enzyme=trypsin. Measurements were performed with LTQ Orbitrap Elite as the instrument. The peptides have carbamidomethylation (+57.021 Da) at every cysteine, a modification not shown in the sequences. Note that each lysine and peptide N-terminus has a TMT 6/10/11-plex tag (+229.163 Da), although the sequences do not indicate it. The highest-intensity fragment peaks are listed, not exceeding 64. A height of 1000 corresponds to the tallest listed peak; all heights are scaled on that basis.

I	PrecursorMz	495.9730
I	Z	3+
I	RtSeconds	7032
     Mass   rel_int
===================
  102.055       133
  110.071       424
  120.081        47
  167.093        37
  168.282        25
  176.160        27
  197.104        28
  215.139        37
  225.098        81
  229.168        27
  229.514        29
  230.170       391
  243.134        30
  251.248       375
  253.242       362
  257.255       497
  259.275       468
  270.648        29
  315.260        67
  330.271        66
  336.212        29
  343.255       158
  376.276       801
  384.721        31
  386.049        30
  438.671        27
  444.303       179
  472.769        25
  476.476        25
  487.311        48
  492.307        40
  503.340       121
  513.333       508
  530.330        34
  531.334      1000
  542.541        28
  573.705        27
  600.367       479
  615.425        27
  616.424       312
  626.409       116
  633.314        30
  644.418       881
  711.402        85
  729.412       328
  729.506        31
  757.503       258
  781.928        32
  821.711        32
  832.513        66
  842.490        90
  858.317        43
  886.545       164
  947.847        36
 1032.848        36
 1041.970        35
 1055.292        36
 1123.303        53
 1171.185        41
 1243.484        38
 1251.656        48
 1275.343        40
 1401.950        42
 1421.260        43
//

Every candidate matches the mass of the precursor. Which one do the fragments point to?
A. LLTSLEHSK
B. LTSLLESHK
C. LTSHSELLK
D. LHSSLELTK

Result: B, LTSLLESHK. A count of matched b and y ions gives 8 for A, 11 for B, 4 for C and 2 for D.

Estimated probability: 0.99
Peaks accounted for:
- 102.06: E immonium
- 110.07: H immonium
- 197.10: int. SH-CO
- 215.14: int. LE-CO
- 225.10: int. SH
- 230.17: cleaved tag
- 243.13: int. LE
- 315.26: a1
- 343.26: b1
- 376.28: y1
- 444.30: b2
- 503.34: a3
- 513.33: y2
- 531.33: b3
- 600.37: y3
- 616.42: a4
- 626.41: b4-H2O
- 644.42: b4
- 711.40: y4-H2O
- 729.41: y4
- 729.51: a5
- 757.50: b5
- 842.49: y5
- 886.55: b6